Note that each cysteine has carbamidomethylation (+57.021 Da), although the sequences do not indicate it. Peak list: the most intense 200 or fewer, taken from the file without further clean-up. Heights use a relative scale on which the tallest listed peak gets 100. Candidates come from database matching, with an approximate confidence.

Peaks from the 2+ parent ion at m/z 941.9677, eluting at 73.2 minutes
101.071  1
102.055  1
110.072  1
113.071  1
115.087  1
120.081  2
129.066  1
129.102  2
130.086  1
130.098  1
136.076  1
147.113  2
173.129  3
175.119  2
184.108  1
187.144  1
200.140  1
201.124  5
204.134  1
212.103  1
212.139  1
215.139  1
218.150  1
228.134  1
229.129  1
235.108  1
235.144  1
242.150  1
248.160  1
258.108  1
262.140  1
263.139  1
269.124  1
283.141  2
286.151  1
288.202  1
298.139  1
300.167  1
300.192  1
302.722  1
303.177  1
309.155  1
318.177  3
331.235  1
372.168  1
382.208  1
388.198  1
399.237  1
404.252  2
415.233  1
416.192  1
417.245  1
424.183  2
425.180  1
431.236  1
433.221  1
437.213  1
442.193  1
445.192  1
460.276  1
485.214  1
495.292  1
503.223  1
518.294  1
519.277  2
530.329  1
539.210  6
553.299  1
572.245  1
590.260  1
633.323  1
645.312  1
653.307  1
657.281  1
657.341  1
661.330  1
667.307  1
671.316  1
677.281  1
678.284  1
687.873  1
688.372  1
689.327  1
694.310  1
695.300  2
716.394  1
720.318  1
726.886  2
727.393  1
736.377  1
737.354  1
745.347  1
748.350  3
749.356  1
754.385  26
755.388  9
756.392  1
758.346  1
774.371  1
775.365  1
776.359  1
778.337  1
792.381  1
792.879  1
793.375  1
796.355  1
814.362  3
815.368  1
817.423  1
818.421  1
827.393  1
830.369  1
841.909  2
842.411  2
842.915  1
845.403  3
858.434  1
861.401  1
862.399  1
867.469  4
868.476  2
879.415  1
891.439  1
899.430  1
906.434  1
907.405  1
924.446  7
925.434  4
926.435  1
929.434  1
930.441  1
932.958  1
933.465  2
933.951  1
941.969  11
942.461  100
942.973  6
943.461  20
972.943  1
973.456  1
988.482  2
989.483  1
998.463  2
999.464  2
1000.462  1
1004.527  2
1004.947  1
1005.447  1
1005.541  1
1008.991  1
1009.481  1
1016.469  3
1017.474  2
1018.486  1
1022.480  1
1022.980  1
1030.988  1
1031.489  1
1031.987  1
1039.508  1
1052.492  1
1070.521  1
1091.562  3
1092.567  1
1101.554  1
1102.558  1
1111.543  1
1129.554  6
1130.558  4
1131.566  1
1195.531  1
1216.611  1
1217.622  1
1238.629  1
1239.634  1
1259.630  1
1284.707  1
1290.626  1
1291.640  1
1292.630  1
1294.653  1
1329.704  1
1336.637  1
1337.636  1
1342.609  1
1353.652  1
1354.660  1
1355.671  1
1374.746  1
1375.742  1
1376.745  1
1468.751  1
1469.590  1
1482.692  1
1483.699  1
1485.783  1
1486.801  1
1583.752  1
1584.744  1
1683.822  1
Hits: {"TVVTEDFSHLPPEQQR": "near certain"}
PTMs: none | Elemental formula: C82H127N23O28 | Matched intensity: 35% | Source protein: Cdc42-interacting protein 4 (TRIP10, Q15642) | Measured neutral mass: 1881.921 Da
Fragment annotation: Q immonium = 101.071 | E immonium = 102.055 | H immonium = 110.072 | F immonium = 120.081 | a(2) = 173.129 | y(1) = 175.119 | b(2) = 201.124 | int FS = 235.108 | int EQ = 258.108 | y(2)-NH3 = 286.151 | b(3) = 300.192 | y(2) = 303.177 | int FSH = 372.168 | y(3) = 431.236 | int VTED = 445.192 | b(6) = 645.312 | y(6)-H2O = 736.377 | y(6)-NH3 = 737.354 | y(6) = 754.385 | y(6) M+1 = 755.388 | y(6) M+2 = 756.392 | b(7)-H2O = 774.371 | b(7) = 792.381 | y(14)^2 = 841.909 | y(14)^2 M+1 = 842.411 | y(14)^2 M+2 = 842.915 | b(8)-H2O = 861.401 | b(8)-H2O M+1 = 862.399 | y(7) = 867.469 | y(7) M+1 = 868.476 | b(8) = 879.415 | y(15)^2 = 891.439 | p-H2O^2 = 932.958 | p-NH3^2 = 933.465 | p^2 = 941.969 | b(9)-H2O = 998.463 | b(9)-H2O M+1 = 999.464 | b(9)-H2O M+2 = 1000.462 | y(8) = 1004.527 | b(9) = 1016.469 | b(9) M+1 = 1017.474 | b(9) M+2 = 1018.486 | y(9) = 1091.562 | y(9) M+1 = 1092.567 | a(10) = 1101.554 | a(10) M+1 = 1102.558 | b(10)-H2O = 1111.543 | b(10) = 1129.554 | b(10) M+1 = 1130.558 | b(10) M+2 = 1131.566 | y(10) = 1238.629 | y(10) M+1 = 1239.634 | y(11)-NH3 = 1336.637 | y(11)-NH3 M+1 = 1337.636 | y(11) = 1353.652 | y(11) M+1 = 1354.660 | y(11) M+2 = 1355.671 | y(12) = 1482.692 | y(12) M+1 = 1483.699 | y(13) = 1583.752 | y(13) M+1 = 1584.744

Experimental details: Sample source (organism): Homo sapiens. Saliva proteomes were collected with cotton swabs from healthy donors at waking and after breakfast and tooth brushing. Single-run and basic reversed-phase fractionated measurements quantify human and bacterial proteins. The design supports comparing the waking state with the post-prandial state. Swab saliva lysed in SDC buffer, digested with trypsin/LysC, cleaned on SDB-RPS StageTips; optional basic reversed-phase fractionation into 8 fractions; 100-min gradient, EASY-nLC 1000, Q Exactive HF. Frag. method: HCD.